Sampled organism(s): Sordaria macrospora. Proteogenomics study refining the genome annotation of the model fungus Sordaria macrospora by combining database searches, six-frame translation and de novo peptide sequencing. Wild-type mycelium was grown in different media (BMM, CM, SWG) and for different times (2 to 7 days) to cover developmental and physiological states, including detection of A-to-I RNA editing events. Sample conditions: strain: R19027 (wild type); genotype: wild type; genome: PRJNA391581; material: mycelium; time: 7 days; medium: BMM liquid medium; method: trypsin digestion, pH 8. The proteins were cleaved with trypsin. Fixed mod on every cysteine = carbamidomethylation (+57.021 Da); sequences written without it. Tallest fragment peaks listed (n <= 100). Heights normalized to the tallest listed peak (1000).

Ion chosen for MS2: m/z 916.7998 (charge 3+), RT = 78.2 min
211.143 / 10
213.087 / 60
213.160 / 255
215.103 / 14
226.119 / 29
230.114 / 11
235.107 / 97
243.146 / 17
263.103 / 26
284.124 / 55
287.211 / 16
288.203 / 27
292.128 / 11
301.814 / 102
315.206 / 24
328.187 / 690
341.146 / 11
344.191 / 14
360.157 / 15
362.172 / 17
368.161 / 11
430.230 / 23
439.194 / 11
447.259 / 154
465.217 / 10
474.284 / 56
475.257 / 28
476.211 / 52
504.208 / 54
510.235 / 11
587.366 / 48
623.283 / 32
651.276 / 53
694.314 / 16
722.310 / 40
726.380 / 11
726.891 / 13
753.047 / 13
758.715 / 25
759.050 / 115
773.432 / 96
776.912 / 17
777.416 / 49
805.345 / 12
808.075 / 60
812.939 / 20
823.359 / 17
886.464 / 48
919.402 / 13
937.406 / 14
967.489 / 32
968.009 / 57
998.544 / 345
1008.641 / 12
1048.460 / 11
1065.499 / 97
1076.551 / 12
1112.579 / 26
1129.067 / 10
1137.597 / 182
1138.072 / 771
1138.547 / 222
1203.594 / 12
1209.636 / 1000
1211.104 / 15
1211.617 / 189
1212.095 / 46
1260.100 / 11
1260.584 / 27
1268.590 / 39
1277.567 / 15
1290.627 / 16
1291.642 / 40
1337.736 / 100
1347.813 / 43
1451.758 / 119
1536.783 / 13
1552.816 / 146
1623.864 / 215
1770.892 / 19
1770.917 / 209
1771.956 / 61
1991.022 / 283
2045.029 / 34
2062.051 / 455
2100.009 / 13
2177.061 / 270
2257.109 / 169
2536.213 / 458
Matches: {"LVDFPDAGYFATNKPNPQGEIWLR": "very high, 99%"}
Formula: C128H186N32O36 | Backbone bonds with an ion: 19 of 23 | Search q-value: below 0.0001 | From protein: AMP-dependent synthetase/ligase domain-containing protein (SMACR_01764, A0A8S9A0U6) | Position in protein: 496-519 | Taxon: Sordaria macrospora | Measured neutral mass: 2747.378 Da
Fragment annotation: internal PD = 213.087 | b2 = 213.160 | internal VD = 215.103 | internal PQ = 226.119 | internal DF-28 = 235.107 | internal NK = 243.146 | internal DF = 263.103 | internal PDA = 284.124 | y2 = 288.203 | internal AGY = 292.128 | b3 = 328.187 | internal PDAG = 341.146 | internal TNK = 344.191 | internal DFP = 360.157 | internal VDF = 362.172 | internal GYF = 368.161 | internal AGYF = 439.194 | a4 = 447.259 | y3 = 474.284 | b4 = 475.257 | internal PDAGY = 504.208 | y4 = 587.366 | internal PDAGYF = 651.276 | y12^2+ = 726.380 | y6 = 773.432 | y13^2+ = 776.912 | y16^2+ = 967.489 | y8 = 998.544 | y9 = 1112.579 | b21-18^2+ = 1129.067 | b21^2+ = 1138.072 | y10 = 1209.636 | y21^2+ = 1211.104 | y22-17^2+ = 1260.100 | y11 = 1337.736 | y12 = 1451.758 | y13 = 1552.816 | y14 = 1623.864 | y15 = 1770.917 | y17 = 1991.022 | y18-17 = 2045.029 | y18 = 2062.051 | y19 = 2177.061 | b21-18 = 2257.109 | y22 = 2536.213